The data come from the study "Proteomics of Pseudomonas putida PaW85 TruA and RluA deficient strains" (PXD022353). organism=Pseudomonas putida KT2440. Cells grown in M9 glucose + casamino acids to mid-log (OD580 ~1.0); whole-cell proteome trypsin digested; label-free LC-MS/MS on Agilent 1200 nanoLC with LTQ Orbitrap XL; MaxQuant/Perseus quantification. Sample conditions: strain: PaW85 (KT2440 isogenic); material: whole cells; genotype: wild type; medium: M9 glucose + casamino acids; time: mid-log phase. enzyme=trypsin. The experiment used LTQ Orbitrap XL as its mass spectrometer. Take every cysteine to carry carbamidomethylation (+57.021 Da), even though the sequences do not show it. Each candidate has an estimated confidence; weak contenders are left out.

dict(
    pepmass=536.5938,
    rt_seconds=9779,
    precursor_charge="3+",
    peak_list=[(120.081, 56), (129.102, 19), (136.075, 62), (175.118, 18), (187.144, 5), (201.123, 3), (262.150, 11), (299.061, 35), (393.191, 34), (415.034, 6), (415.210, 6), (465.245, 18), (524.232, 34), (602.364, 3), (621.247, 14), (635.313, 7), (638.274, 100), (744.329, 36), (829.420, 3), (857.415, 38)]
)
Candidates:
#1 YNTHLDLINMMSR: fair, 65%
#2 YNTHIDLINMMSR: speculative, 30%
Mass alone cannot separate the I and L versions.
Precursor neutral mass: 1606.760 Da
Ions assigned, assuming the first:
638.274	y5
136.075	immonium Y
857.415	b7
744.329	b6
393.191	y3
524.232	y4
175.118	y1
621.247	y5-NH3
262.150	y2
829.420	a7